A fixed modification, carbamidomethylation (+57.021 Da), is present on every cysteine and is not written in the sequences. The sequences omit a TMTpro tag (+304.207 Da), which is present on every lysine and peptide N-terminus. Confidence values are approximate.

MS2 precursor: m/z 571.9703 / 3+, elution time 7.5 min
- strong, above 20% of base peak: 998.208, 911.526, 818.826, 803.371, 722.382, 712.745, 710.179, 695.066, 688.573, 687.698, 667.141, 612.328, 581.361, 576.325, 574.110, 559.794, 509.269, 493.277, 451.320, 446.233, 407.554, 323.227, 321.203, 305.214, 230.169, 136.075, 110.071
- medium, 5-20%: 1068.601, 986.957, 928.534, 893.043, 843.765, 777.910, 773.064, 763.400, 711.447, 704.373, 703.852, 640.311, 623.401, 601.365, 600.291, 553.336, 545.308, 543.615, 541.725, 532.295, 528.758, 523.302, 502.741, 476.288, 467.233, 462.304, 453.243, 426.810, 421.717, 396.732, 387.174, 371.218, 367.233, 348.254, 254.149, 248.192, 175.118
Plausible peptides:
1) M[Oxidation]GMYPGVLVPSSR - 70%
2) MGM[Oxidation]YPGVLVPSSR - 30%
Same sequence; the site is what is uncertain.
Protein match: Arylsulfatase A (ARSA, P15289)
Organism: Homo sapiens
Precursor neutral mass: 1712.889 Da
Peak annotations (first sequence): 175.118 is y1 +R; 446.233 is y4 +PSS; 911.526 is y9; 509.269 is b2 +M[Oxidation]G; 640.311 is b3 +M; 803.371 is b4 +Y; 136.075 is imm. Y; 305.214 is tag ion

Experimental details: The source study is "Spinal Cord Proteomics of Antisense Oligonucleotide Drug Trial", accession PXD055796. Organism(s): Homo sapiens. Sample details: run type: fraction series; material: spinal cord tissue; extract: high-pH reversed-phase peptide fraction; fraction: 23. Enzyme: trypsin. Run on Orbitrap Astral, fragmented with HCD.